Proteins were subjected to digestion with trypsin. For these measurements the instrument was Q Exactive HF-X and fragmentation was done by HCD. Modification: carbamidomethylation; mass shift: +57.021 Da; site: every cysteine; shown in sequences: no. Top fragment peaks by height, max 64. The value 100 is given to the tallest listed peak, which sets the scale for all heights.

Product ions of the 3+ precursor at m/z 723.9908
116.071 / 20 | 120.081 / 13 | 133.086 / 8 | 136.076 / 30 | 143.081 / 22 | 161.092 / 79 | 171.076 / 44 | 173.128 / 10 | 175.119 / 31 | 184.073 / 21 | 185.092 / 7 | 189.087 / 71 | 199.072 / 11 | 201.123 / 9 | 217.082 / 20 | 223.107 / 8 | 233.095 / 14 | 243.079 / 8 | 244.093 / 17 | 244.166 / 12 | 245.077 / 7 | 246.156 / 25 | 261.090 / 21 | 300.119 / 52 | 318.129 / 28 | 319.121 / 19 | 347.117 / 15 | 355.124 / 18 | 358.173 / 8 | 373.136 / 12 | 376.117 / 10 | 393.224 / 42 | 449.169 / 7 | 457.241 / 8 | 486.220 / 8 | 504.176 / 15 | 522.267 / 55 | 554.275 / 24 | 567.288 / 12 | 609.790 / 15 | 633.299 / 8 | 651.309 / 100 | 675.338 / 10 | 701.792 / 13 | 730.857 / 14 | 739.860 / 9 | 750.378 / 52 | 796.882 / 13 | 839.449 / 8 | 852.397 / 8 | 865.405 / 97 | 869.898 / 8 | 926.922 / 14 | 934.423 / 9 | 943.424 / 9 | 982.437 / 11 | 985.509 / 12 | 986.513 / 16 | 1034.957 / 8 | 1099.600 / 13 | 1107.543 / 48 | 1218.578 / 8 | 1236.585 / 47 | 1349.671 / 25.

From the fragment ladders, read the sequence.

The precursor, m/z 723.9908 with charge state 3+, has neutral mass 2168.951 Da.

y ladder from the C-terminus, baseline water + proton = 19.018:
y1 175.119: +156.101 = R
y2 246.156: +71.037 = A
y3 393.224: +147.068 = F
y4 522.267: +129.043 = E
y5 651.309: +129.042 = E
y6 750.378: +99.069 = V
y7 865.405: +115.027 = D
y(n) 1107.543: +242.138 = perhaps E + L/I, or K + N (order unknown)
y(n) 1236.585: +129.042 = E
y(n) 1349.671: +113.086 = L/I
Whole peptide (MH+) minus the last y ion: 820.29 = residues not identified by this step

Here is the b series, read from the N-terminus and starting from a proton (1.007):
b2 189.087: +188.080 = perhaps G + M, or S + T (order unknown)
b3 318.129: +129.042 = E
b4 449.169: +131.040 = M

The complement of y 1349.671 lies 372.13 from b 449.169: residues not identified by this step

These singly charged ions give only part of the sequence: [188.080]EM[372.13]LE[242.138]DVEEFAR. L stands for leucine or isoleucine, which have the same mass.

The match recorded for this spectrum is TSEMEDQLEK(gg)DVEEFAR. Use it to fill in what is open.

The gap of 188.080 is TS, calculated 188.080.
The gap of 372.13 is EDQ, calculated 372.128.
The gap of 242.138 is K(gg), calculated 242.138.
The whole peptide comes to 2168.953 Da, against 2168.951 measured.

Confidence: 99%
Fragment annotation: 120.081 [imm. F]; 161.092 [a2]; 171.076 [b2-H2O]; 175.119 [y1]; 189.087 [b2]; 199.072 [int. SE-H2O]; 217.082 [int. SE]; 233.095 [int. EM-CO]; 243.079 [int. EM-H2O]; 244.093 [int. DQ]; 245.077 [int. ED]; 246.156 [y2]; 261.090 [int. EM]; 300.119 [b3-H2O]; 318.129 [b3]; 355.124 [int. EDQ-H2O]; 358.173 [int. K(gg)D]; 373.136 [int. EDQ]; 376.117 [int. MED]; 393.224 [y3]; 449.169 [b4]; 457.241 [int. K(gg)DV]; 486.220 [int. EDQL]; 504.176 [int. MEDQ]; 522.267 [y4]; 554.275 [y8 2+]; 609.790 [y9-H2O 2+]; 633.299 [y5-H2O]; 651.309 [y5]; 675.338 [y10 2+]; 701.792 [b11-H2O 2+]; 730.857 [y11-NH3 2+]; 750.378 [y6]; 796.882 [y12 2+]; 852.397 [y13-H2O 2+]; 865.405 [y7]; 926.922 [y14 2+]; 982.437 [y15-H2O 2+]; 1034.957 [y16 2+]; 1107.543 [y8]; 1218.578 [y9-H2O]; 1236.585 [y9]; 1349.671 [y10]